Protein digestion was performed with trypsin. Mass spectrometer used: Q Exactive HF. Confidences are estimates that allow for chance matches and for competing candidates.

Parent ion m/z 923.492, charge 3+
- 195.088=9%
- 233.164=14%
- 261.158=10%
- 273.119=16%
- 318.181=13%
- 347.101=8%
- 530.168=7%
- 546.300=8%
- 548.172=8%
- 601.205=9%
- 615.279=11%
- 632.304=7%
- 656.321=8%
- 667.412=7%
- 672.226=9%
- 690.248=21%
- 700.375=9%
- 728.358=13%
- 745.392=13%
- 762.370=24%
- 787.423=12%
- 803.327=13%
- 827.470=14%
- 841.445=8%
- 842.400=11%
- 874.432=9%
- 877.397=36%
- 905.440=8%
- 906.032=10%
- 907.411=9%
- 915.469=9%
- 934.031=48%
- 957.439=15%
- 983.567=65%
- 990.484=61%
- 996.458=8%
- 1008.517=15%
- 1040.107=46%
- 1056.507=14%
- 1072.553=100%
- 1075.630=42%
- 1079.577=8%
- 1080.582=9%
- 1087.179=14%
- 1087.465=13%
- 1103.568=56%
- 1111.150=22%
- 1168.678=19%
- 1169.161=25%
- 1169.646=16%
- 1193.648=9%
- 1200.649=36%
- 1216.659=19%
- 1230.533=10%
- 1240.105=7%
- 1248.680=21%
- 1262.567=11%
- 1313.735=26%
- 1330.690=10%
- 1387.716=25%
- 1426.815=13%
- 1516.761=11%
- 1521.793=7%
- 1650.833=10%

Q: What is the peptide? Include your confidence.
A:
1. SGQC(cam)DAAIVGGVNLLLKPTSSLQFHR | high, 99%

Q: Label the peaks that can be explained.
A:
ion	m/z
y9	1072.553
y18^2+	983.567
y17^2+	934.031
y19^2+	1040.107
y20^2+	1075.630
y10	1200.649
y11	1313.735
y21^2+	1111.150
b7	690.248
y23^2+	1248.680
b3	273.119
y14^2+	827.470
b8	803.327
y12	1426.815
y6	787.423
b6-H2O	601.205
b5	548.172
int(C(cam)DA)	347.101
b5-H2O	530.168

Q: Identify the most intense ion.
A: The signal at m/z 1072.553 corresponds to y9, namely the last 9 residues (PTSSLQFHR), charge 1+.

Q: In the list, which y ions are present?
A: y6, y9, y10, y11, y12, y14, y17, y18, y19, y20, y21 and y23.

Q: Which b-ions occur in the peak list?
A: b3, b5, b7 and b8.